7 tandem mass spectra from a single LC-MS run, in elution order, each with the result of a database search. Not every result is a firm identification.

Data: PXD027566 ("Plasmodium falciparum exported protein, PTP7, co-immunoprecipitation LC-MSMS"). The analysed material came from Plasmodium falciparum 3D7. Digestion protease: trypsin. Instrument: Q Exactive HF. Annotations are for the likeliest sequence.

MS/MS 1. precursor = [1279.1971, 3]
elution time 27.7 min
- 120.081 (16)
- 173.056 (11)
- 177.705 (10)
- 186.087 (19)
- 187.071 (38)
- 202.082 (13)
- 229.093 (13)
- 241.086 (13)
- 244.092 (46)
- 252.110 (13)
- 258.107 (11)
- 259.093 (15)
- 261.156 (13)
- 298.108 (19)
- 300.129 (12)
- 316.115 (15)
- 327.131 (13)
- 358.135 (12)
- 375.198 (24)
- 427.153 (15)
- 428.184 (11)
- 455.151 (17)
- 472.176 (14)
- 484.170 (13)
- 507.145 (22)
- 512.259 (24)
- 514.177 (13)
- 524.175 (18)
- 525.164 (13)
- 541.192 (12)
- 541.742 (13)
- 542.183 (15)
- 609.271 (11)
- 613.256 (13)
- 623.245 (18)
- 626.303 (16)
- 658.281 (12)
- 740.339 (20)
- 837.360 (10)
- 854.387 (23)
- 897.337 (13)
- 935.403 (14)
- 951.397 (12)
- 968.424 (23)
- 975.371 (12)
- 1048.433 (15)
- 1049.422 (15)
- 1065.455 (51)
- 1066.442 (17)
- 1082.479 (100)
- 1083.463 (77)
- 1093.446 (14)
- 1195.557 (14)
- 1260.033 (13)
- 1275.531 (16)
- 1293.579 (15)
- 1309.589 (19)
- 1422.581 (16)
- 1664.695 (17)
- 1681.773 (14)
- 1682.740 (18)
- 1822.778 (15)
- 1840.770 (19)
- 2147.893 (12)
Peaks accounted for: y2 +NK = 261.156, y3 +N = 375.198, y4 +H = 512.259, y5 +N = 626.303, y6 +N = 740.339, y7 +N = 854.387, y8 +N = 968.424, y9 +N = 1082.479, y9(2+) = 541.742, y10 +I = 1195.557, y11 +N = 1309.589, y14 +N[+0.9840]EE = 1682.740, y16 +SA = 1840.770, y22(2+) = 1260.033, b2 +GD = 173.056, b3 +A = 244.092, b4 +N = 358.135, b5 +N = 472.176, b7 +SV = 658.281, y5-NH3 = 609.271, y7-NH3 = 837.360, y8-NH3 = 951.397, y9-NH3 = 1065.455, y14-H2O = 1664.695, y16-H2O = 1822.778, y19-H2O(2+) = 1093.446, b5-NH3 = 455.151, b6-H2O = 541.192, b6-NH3 = 542.183, internal AN = 186.087, internal DA = 187.071, internal NS = 202.082, internal NN = 229.093, internal NH = 252.110, internal QE = 258.107, internal EE = 259.093, internal ANN = 300.129, internal EGE = 316.115, imm. F = 120.081
Rank 1: GDANNSVNTQEGEGEEESFSAN[+0.9840]EENINNNNNHNNK with an M+1 precursor (0.60); GDANNSVNTQEGEGEEESFSANEENINNNNNHNNK with an M+2 precursor (0.25)

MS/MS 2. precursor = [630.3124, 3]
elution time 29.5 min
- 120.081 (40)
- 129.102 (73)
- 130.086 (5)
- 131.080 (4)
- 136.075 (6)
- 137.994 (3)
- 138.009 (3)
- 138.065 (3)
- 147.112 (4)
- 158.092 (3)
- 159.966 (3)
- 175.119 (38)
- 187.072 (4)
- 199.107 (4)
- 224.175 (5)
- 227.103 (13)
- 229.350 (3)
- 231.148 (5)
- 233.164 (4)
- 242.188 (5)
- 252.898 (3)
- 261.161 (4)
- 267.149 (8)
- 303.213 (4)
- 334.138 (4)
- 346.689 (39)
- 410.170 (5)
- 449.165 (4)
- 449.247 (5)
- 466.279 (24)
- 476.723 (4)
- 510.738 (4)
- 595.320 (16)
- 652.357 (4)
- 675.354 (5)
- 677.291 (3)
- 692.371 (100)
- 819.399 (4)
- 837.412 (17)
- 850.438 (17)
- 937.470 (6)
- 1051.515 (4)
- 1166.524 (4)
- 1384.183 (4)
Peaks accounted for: y1 +R = 175.119, y2 +K = 303.213, y3 +Y = 466.279, y4 +E = 595.320, y5 +P = 692.371, y5(2+) = 346.689, y7 +GT = 850.438, y8 +S = 937.470, y9 +N = 1051.515, y10 +D = 1166.524, b2 +KL = 242.188, b7 = 837.412, y1-NH3 = 158.092, y3-NH3 = 449.247, y5-NH3 = 675.354, b2-H2O = 224.175, b7-H2O = 819.399, b9-H2O(2+) = 510.738, internal DA = 187.072, internal TP = 199.107, internal PE = 227.103, internal LF-CO = 233.164, internal LF = 261.161, internal FDA = 334.138, internal FFD = 410.170, internal FDAD = 449.165, imm. F = 120.081, imm. Y = 136.075
Rank 1: KLFFDADNSGTPEYKR with an M+1 precursor (0.99)
Chemical formula: C85H126N22O27 | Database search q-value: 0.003

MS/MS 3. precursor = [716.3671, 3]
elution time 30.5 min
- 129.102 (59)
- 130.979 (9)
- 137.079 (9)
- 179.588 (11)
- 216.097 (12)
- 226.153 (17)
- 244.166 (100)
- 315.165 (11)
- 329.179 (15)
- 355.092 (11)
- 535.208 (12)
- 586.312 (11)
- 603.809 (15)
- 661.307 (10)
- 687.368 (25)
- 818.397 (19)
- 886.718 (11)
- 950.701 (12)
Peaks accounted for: y2 +PK = 244.166, y6 = 687.368, y7 +M = 818.397, b5 = 586.312, b6(2+) +A = 329.179, y1-H2O = 129.102, y2-H2O = 226.153, internal QS = 216.097, internal SNL = 315.165
Rank 1: KEVQTATQQSNLMTNLDPK with an M+1 precursor (0.90)
Chemical formula: C89H152N26O33S | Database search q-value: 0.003

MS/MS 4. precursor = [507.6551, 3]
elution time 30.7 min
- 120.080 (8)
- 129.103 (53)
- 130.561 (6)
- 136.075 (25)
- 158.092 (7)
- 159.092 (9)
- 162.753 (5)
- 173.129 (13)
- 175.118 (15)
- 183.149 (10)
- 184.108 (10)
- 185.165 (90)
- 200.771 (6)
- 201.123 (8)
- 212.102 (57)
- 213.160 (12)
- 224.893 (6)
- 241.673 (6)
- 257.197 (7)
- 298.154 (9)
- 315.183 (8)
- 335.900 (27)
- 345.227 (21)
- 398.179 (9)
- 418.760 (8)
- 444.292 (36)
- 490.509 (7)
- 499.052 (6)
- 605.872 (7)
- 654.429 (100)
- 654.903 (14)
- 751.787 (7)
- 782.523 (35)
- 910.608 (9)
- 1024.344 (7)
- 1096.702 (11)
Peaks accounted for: y1 +R = 175.118, y3 +IG = 345.227, y4 +V = 444.292, y6 +PI = 654.429, y7 +K = 782.523, y8 +K = 910.608, y9 +W = 1096.702, y10(2+) +N = 605.872, b2 +LV = 213.160, y1-NH3 = 158.092, a2 = 185.165, internal PN-CO = 184.108, internal PN = 212.102, internal KK = 257.197, internal WK = 315.183, internal PNW = 398.179, imm. W = 159.092
Rank 1: LVPNWKKPIVIGR with an M+1 precursor (0.99)
Chemical formula: C73H122N20O15 | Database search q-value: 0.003

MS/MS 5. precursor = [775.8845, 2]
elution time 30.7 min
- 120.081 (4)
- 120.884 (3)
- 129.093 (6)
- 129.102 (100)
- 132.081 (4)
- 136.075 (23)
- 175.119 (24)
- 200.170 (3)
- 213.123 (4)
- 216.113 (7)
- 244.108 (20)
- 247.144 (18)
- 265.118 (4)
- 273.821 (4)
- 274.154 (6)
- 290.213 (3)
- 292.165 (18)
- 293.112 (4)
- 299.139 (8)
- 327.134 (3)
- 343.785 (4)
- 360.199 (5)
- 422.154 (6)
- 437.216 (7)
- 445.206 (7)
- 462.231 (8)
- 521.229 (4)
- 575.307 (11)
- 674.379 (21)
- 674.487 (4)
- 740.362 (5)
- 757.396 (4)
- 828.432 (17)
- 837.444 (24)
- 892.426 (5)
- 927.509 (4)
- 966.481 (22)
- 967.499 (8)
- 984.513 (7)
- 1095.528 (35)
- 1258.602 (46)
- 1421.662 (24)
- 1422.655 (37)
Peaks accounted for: y1 +R = 175.119, y4 +TGE = 462.231, y5 +I = 575.307, y6 +V = 674.379, y7 +Y = 837.444, y8 +E = 966.481, y9 +E = 1095.528, y10 +Y = 1258.602, y11 +Y = 1421.662, b2 +KY = 292.165, y4-NH3 = 445.206, b2-H2O = 274.154, b3-H2O = 437.216, internal YE-CO = 265.118, internal YE = 293.112, internal YY-CO = 299.139, internal YY = 327.134, internal YEE = 422.154, imm. Y = 136.075, y11 M+1 = 1422.655
Rank 1: KYYEEYVITGER with an M+1 precursor (0.99)
Chemical formula: C71H104N16O23 | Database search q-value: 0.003

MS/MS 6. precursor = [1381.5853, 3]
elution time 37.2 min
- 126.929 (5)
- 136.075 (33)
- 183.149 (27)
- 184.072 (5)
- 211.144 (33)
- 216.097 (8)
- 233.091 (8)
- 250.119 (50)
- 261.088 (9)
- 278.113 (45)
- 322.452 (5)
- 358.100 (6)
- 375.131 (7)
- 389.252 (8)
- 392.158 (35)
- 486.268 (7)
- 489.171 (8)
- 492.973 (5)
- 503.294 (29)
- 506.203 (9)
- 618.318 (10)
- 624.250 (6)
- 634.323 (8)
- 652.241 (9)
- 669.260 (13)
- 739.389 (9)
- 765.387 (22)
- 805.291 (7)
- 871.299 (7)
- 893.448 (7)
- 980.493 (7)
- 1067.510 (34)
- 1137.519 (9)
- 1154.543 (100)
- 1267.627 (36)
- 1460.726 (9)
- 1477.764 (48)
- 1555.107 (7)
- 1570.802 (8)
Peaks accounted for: y3 +NKK = 389.252, y4 +N = 503.294, y5 +D = 618.318, y6 +F = 765.387, y7 +Q = 893.448, y8 +S = 980.493, y9 +S = 1067.510, y10 +S = 1154.543, y11 +I = 1267.627, y11(2+) = 634.323, y13 +PL = 1477.764, y13(2+) = 739.389, b2 +NY = 278.113, b3 +N = 392.158, b4 +N = 506.203, b5 +Y = 669.260, y4-NH3 = 486.268, y10-NH3 = 1137.519, y13-NH3 = 1460.726, b2-NH3 = 261.088, b3-NH3 = 375.131, b4-NH3 = 489.171, b5-NH3 = 652.241, a2 = 250.119, internal PL-CO = 183.149, internal PL = 211.144, internal NT = 216.097, imm. Y = 136.075
Rank 1: NYNNYNTSQQEEDDNSFNENDEPLISSSQFDNNKK with an M+1 precursor (0.75)

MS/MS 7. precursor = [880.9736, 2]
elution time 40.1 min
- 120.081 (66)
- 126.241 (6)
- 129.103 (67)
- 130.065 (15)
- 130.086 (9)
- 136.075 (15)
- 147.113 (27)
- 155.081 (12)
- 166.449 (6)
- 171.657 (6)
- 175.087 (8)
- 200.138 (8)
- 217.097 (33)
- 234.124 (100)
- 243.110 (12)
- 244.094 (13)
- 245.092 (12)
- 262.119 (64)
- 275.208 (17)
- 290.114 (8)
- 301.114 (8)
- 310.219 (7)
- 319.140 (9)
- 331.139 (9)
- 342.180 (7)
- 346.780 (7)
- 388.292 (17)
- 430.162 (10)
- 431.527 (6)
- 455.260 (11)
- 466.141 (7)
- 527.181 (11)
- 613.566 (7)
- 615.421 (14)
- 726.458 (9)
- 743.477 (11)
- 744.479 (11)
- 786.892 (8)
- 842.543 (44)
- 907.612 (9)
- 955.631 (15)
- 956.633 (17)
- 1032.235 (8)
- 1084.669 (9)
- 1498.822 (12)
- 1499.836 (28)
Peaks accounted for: y1 +K = 147.113, y2 +K = 275.208, y3 +L = 388.292, y5 +NI = 615.421, y6 +Q = 743.477, y7 +V = 842.543, y8 +I = 955.631, y9 +E = 1084.669, y14 = 1498.822, b2 +NF = 262.119, b3 +G = 319.140, y1-H2O = 129.103, y1-NH3 = 130.086, b2-NH3 = 245.092, a2 = 234.124, internal QN = 243.110, internal NE = 244.094, internal ADN = 301.114, internal VQN = 342.180, internal IVQN = 455.260, imm. F = 120.081, y6 M+1 = 744.479, y8 M+1 = 956.633, y14 M+1 = 1499.836
Rank 1: NFGGADNEIVQNILKK with an M+1 precursor (0.99)
Chemical formula: C77H126N22O25 | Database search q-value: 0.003